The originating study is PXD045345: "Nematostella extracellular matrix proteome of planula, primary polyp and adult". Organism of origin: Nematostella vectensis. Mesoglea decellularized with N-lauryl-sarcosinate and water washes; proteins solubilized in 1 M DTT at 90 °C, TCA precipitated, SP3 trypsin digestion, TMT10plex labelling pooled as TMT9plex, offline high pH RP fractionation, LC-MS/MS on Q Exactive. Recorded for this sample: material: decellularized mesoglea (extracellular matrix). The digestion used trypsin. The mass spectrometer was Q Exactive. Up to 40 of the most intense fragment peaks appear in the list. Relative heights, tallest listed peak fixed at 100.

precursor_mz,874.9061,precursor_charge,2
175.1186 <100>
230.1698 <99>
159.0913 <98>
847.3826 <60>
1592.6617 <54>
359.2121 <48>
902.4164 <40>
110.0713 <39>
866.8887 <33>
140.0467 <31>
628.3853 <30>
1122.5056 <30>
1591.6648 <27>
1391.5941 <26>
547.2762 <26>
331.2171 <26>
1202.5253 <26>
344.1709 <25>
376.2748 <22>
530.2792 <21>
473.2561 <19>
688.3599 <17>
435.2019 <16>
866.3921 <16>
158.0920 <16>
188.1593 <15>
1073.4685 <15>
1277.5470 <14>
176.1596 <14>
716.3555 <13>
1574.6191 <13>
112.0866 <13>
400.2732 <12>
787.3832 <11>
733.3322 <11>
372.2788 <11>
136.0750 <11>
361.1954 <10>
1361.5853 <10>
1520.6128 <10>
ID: (tmt)-ENGWADNGEWWR (99%)
Precursor error: +4.0 ppm; Explained intensity: 66%; Bond coverage: 11 of 11; Protein match: Angiotensin-converting enzyme (NEMVEDRAFT_v1g190941, A7SKY7); Precursor neutral mass: 1747.798 Da; Order taken from the database: none
Peak assignments:
  112.09 imm. R-NH3
  158.09 y1-NH3
  159.09 imm. W
  175.12 y1
  230.17 whole tag
  331.22 a1
  344.17 y2-NH3
  359.21 b1
  361.20 y2
  473.26 b2
  530.28 b3
  547.28 y3
  688.36 a4
  716.36 b4
  733.33 y5
  787.38 b5
  847.38 y6
  866.39 prec-NH3++
  866.89 prec-NH3++ isotope
  902.42 b6
  1073.47 b8
  1202.53 b9